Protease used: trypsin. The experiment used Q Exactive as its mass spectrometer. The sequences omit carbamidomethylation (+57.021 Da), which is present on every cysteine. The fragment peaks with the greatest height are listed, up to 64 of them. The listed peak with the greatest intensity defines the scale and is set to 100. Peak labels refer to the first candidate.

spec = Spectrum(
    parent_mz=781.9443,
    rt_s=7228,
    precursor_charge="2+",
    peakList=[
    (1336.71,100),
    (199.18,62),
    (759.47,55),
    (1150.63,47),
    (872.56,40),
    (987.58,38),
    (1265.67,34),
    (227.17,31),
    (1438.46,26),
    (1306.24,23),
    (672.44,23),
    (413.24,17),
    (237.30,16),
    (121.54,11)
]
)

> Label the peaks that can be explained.
199.18: a2 | 227.17: b2 | 413.24: b4 | 672.44: y6 | 759.47: y7 | 872.56: y8 | 987.58: y9 | 1150.63: y10 | 1265.67: y11 | 1336.71: y12

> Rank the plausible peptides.
LIADYDLSALLVTR (confidence 99%)

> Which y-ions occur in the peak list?
y6, y7, y8, y9, y10, y11 and y12.

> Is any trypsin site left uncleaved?
Zero.

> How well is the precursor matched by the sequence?
m/z (calc) = 781.9431; error = +1.6 ppm.

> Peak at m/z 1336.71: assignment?
The peak at m/z 1336.71 is the ion y12, which here means the last 12 residues (ADYDLSALLVTR), charge 1+.